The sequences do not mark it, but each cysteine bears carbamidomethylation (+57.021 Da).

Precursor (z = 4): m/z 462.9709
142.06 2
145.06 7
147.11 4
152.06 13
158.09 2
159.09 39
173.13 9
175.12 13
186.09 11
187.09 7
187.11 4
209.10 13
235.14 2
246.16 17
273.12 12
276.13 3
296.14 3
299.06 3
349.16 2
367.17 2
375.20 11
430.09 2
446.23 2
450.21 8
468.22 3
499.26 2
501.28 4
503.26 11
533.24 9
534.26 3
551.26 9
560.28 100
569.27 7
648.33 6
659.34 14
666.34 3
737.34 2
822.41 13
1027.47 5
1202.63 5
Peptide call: AHSATTWSGQYVGGAEAR (confidence 99%)
PTMs: none
Calculated mass: 1847.8551 Da
Protein: Streptavidin (P22629)
Organism: Streptomyces avidinii
Observed mass: 1847.854 Da
Termini: one end was not made by the enzyme
Order taken from the database: A1-H2, W7-G9
Ion assignments:
m/z 145.06: internal SG
m/z 158.09: y1-NH3
m/z 159.09: imm W
m/z 175.12: y1
m/z 186.09: internal GQ
m/z 209.10: b2
m/z 246.16: y2
m/z 273.12: internal SGQ
m/z 276.13: b6-H2O^2+
m/z 296.14: b3
m/z 349.16: b4-H2O
m/z 367.17: b4
m/z 375.20: y3
m/z 446.23: y4
m/z 450.21: b9^2+
m/z 468.22: b5
m/z 503.26: y5
m/z 551.26: b6-H2O
m/z 560.28: y6
m/z 569.27: b6
m/z 659.34: y7
m/z 737.34: b7-H2O
m/z 822.41: y8
m/z 1027.47: b10

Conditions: Source organism: Caenorhabditis elegans. The sample: material: whole worm lysate, RNA bait pulldown; time: gravid adult; medium: NGM plates with E. coli HB101. Proteins were cut into peptides with trypsin. Mass spectrometer used: Q Exactive. Fragments with a clear isotope pattern were recalculated as singly charged ions.